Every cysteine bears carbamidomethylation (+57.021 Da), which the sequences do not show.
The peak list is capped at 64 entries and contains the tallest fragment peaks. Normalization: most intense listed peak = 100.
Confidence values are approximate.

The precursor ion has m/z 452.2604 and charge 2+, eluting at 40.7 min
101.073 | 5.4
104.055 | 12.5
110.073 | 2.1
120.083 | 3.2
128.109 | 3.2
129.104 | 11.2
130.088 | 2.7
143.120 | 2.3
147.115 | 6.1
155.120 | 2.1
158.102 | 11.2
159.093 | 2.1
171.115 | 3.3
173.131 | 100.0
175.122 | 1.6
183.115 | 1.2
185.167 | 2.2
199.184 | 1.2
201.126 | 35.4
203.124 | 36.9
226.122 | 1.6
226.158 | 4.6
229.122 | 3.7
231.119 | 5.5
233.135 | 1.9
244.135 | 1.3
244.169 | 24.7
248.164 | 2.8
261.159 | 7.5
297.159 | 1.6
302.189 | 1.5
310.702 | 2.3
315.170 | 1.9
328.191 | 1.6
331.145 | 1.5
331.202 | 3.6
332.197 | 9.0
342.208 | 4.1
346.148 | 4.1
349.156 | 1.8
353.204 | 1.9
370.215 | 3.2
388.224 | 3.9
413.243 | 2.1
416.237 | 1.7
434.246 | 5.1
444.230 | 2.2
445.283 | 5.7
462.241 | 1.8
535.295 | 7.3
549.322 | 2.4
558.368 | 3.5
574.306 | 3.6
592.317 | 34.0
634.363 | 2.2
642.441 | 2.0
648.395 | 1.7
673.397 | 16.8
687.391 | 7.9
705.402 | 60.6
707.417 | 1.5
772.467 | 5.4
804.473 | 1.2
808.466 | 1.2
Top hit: MVDIIANK - 0.99
Precursor mass error: +18.5 ppm | Neutral mass: 902.506 Da | Order not shown by the fragments: none
Peak assignments:
147.115  y1+
261.159  y2+
332.197  y3+
445.283  y4+
558.368  y5+
673.397  y6+
772.467  y7+
231.119  b2+
346.148  b3+
129.104  y1-H2O+
130.088  y1-NH3+
244.135  y2-NH3+
315.170  y3-NH3+
203.124  a2+
328.191  int(VDI)
342.208  int(DII)
413.243  int(DIIA)
104.055  imm(M)
Likely co-fragmented peptide: LIHGQVATVWTK, charge 3, m/z 451.60; its peaks: y2+ 248.164, y3+ 434.246, b5+ 549.322, y5+ 634.363, b6+ 648.395, y6+ 705.402, y7+ 804.473

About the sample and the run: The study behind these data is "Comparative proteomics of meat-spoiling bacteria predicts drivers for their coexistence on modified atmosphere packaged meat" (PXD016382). Digestion was done with trypsin. Mass spectrometer: Q Exactive HF-X. Fragmentation method: HCD.